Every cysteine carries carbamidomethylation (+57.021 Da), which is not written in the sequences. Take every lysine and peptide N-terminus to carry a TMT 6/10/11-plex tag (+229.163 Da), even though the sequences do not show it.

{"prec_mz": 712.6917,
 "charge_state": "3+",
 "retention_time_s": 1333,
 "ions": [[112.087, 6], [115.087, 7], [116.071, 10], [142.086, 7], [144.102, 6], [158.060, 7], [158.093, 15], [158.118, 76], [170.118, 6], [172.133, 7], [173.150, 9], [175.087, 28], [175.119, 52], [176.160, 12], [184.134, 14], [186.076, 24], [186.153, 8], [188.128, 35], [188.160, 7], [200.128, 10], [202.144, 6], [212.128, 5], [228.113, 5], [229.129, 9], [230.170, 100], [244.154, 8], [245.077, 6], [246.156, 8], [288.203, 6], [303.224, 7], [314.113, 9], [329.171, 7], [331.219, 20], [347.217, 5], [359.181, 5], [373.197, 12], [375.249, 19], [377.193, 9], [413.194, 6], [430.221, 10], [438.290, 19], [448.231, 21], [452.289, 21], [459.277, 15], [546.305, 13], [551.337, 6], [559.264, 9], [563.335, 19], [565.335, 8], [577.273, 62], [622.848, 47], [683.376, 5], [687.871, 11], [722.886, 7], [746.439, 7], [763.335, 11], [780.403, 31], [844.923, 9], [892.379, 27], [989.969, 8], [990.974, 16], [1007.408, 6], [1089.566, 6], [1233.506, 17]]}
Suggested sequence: TQSKPEDEADEW[+15.9949]AR (90%)
Modified residues: oxidation on W12; Calculated mass: 2135.0537 Da; Bond coverage: 12 of 13; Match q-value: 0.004; Source protein: LIM domain-binding protein 3 (Ldb3, Q9JKS4); Organism: Mus musculus; Neutral mass: 2135.053 Da; Order not shown by the fragments: P5-E6
Peaks accounted for: [(175.119, "y1"), (246.156, "y2"), (448.231, "y3"), (577.273, "y4"), (763.335, "y6"), (892.379, "y7"), (1007.408, "y8"), (1233.506, "y10"), (331.219, "b1"), (459.277, "b2"), (546.305, "b3"), (452.289, "b4 2+"), (565.335, "b6 2+"), (622.848, "b7 2+"), (722.886, "b9 2+"), (780.403, "b10 2+"), (844.923, "b11 2+"), (158.093, "y1-NH3"), (229.129, "y2-NH3"), (430.221, "y3-H2O"), (559.264, "y4-H2O"), (303.224, "a1"), (245.077, "internal ED"), (112.087, "immonium R-NH3"), (230.170, "intact tag")]

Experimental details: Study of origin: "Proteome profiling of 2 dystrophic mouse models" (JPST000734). Organism(s): Mus musculus. Experimental condition: strain: C57BL/6 background; material: tibialis anterior muscle; health: mixed: healthy and Duchenne muscular dystrophy models; time: 80 weeks of age; multiplexed genotypes: wild type, mdx, mdx52 (3 mice each); fraction: IEF fraction 33. Peptides were generated by digestion with trypsin. The peptide ions were fragmented by HCD; the mass spectrometer was Q Exactive.